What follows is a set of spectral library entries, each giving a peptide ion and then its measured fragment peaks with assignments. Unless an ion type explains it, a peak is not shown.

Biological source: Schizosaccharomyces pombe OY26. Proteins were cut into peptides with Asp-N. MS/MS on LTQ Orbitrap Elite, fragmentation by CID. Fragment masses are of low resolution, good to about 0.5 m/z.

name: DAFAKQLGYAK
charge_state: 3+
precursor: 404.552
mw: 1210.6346
MZ: [158.99,187.00,334.10,438.26,439.90,513.48,551.35,661.33]
abundance: [0.078,0.078,0.036,0.093,0.313,1.000,0.034,0.033]
label: ["a2","b2","b3","y4","y8++","y9++","y5","b6"]
How sure: 99%

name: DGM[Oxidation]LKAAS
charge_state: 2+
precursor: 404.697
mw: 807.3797
MZ: [177.21,230.04,302.07,318.84,320.14,376.20,377.09,415.25,433.21,489.34,490.38,561.35,614.41,632.35,685.38,686.57,703.36,704.43]
abundance: [0.070,0.064,0.305,0.337,0.412,0.386,0.114,0.085,0.107,0.737,0.122,0.093,0.078,0.156,0.261,0.080,1.000,0.173]
label: ["y2","y3-H2O","b3-H2O","y6++","b3","y4","y4 isotope","b4-H2O","b4","y5","y5 isotope","b5","b6-H2O","b6","b7-H2O","b7-H2O isotope","b7","b7 isotope"]
How sure: 99%

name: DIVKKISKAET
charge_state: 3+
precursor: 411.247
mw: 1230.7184
MZ: [201.08,229.08,328.22,373.06,448.26,452.92,493.26,502.53,535.27,536.39,557.01,584.41,585.46,648.34,776.47,777.44]
abundance: [0.427,0.106,0.020,0.262,0.027,0.145,0.108,1.000,0.141,0.040,0.241,0.044,0.018,0.038,0.074,0.024]
label: ["a2","b2","b3","y10+++","y4","y8++","y9-H2O++","y9++","y5","y5 isotope","b10++","b5","b5 isotope","y6","y7","y7 isotope"]
How sure: 99%